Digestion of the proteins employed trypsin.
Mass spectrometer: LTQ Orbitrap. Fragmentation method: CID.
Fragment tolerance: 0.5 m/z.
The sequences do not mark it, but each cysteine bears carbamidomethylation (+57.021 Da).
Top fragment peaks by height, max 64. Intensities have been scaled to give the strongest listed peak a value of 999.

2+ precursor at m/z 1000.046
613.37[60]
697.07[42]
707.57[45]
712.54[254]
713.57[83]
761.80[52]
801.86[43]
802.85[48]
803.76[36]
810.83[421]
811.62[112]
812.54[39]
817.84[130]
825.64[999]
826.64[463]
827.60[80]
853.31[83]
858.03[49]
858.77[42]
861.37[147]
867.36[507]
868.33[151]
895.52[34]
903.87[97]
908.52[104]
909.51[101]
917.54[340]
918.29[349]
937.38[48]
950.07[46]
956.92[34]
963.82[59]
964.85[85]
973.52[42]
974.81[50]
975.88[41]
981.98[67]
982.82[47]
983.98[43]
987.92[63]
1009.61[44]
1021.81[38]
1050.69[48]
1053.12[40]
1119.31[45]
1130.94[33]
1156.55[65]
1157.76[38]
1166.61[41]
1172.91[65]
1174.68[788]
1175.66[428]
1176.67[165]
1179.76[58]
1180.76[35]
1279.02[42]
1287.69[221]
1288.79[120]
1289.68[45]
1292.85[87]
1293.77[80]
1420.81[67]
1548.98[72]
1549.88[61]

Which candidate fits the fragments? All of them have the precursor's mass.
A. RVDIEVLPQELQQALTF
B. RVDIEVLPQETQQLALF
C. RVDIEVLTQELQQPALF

Choose A, RVDIEVLPQELQQALTF. b and y ions with a match: 14 for A, 9 for B and 7 for C.

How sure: high, 99%
Identified fragments: y6+ (707.57), y10+ (1174.68), y11+ (1287.69), b5+ (613.37), b6+ (712.54), b7+ (825.64), b9+ (1050.69), b10+ (1179.76), b11+ (1292.85), b12+ (1420.81), b13+ (1548.98), b14++ (810.83), b15++ (867.36), b16++ (917.54), b6+ isotope (713.57), b7+ isotope (826.64), y10+ isotope (1175.66), b10+ isotope (1180.76), y11+ isotope (1288.79), b11+ isotope (1293.77), b13+ isotope (1549.88)